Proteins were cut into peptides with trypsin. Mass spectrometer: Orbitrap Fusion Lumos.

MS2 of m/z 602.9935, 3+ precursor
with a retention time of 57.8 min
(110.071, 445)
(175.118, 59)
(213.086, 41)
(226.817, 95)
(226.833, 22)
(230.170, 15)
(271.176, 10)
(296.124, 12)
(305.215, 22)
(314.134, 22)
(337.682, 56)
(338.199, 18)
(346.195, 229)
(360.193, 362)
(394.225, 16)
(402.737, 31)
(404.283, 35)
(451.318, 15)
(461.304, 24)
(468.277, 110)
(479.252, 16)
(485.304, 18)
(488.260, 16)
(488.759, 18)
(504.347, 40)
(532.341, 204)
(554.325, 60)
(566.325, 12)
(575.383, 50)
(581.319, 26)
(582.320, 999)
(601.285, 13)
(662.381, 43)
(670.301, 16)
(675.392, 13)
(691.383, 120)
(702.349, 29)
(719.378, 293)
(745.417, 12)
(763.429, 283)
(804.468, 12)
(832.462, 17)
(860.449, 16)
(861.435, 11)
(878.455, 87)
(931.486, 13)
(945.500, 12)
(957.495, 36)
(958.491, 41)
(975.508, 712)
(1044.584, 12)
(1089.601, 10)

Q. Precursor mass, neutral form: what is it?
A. It is 1805.959 Da, since (m/z − 1.00728) × 3 gives that value.

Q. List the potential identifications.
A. [+304.2071]-YNHIPDTSSLSIR
Match probability: 0.99
Close rivals: n/a

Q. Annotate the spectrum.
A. y1 = 175.118; y6 = 662.381; y7 = 763.429; y8 = 878.455; y9 = 975.508; y9++ = 488.260; b1 = 468.277; b2 = 582.320; b3 = 719.378; b3++ = 360.193; b4 = 832.462; y2-NH3 = 271.176; y7-H2O = 745.417; y8-H2O = 860.449; y8-NH3 = 861.435; y9-H2O = 957.495; y9-H2O++ = 479.252; b3-NH3 = 702.349; a2 = 554.325; a3 = 691.383; a4 = 804.468; int PD = 213.086; int PDT-H2O = 296.124; int PDT = 314.134; int PDTSSL = 601.285; imm(H) = 110.071; cleaved tag = 305.215; y9++ isotope = 488.759; y9-H2O isotope = 958.491

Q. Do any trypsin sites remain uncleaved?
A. No missed sites.